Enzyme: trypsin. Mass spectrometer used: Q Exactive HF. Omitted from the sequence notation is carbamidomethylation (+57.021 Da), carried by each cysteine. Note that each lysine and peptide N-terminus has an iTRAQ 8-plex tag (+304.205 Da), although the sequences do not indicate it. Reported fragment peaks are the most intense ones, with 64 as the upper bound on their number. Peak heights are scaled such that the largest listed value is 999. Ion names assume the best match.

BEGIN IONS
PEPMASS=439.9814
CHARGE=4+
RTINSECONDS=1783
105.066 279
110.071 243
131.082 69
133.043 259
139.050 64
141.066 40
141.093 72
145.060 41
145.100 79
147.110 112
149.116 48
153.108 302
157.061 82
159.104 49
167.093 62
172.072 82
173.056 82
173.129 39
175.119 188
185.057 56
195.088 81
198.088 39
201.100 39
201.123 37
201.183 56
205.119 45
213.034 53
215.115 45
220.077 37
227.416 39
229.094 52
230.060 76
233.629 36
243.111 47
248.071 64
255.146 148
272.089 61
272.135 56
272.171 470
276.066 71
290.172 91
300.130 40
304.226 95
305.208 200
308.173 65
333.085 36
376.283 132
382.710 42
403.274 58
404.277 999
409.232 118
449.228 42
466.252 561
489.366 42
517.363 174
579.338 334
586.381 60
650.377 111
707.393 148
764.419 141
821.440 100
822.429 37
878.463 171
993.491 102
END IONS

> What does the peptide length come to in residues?
Number of residues: 15.

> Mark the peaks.
- y1, 175.119
- y2, 272.171
- y3, 409.232
- y3 2+, 205.119
- y4, 466.252
- y4 2+, 233.629
- y5, 579.338
- y5 2+, 290.172
- y6, 650.377
- y7, 707.393
- y8 2+, 382.710
- y9, 821.440
- y10, 878.463
- b1, 404.277
- b2, 517.363
- b4, 764.419
- b7, 993.491
- y2-NH3, 255.146
- y4-NH3, 449.228
- b3-H2O, 586.381
- a1, 376.283
- a2, 489.366
- DG-CO internal, 145.060
- GH-CO internal, 167.093
- GGG internal, 172.072
- DG internal, 173.056
- IS-CO internal, 173.129
- GH internal, 195.088
- IS internal, 201.123
- SC-CO internal, 220.077
- GGGG internal, 229.094
- SC-H2O internal, 230.060
- GGGA internal, 243.111
- SC internal, 248.071
- CD internal, 276.066
- LGH internal, 308.173
- CDG internal, 333.085
- immonium H, 110.071
- immonium C(cam), 133.043

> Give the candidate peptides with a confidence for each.
VISCDGGGGALGHPR - high

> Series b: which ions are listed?
b1, b2, b4 and b7.